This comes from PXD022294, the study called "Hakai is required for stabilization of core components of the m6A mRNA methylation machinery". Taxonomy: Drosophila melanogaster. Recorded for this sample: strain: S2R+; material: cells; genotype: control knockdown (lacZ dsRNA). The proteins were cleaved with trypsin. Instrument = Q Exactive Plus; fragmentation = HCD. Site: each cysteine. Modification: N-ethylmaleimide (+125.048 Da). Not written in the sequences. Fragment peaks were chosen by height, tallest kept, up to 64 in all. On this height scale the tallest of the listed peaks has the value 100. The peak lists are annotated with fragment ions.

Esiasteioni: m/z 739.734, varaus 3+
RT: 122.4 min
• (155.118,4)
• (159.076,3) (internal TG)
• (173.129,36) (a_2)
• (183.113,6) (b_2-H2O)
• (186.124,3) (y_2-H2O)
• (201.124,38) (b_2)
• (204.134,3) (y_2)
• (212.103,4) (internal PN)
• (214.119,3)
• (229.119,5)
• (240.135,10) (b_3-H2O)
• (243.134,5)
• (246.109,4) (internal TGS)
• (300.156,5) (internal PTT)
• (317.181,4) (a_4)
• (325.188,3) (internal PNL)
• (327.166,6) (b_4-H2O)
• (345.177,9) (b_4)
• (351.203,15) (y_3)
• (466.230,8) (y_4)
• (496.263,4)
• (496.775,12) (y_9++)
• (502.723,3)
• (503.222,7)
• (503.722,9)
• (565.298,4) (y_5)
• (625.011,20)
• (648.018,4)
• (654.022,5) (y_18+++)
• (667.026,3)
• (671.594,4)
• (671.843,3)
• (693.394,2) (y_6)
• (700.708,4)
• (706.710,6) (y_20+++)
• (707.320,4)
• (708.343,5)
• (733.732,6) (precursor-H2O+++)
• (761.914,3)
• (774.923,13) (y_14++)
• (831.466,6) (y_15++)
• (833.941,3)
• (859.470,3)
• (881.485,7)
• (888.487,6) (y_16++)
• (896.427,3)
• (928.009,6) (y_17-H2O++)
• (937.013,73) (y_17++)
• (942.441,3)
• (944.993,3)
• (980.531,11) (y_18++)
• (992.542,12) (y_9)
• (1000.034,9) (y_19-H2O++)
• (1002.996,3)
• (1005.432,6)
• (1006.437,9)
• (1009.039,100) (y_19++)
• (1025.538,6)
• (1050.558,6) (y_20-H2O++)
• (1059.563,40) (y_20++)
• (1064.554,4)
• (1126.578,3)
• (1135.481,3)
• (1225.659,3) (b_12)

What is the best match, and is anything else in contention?
VTGSPNLATLRDPTTKVDFGK
Confidence: 0.99
Not ruled out: nothing close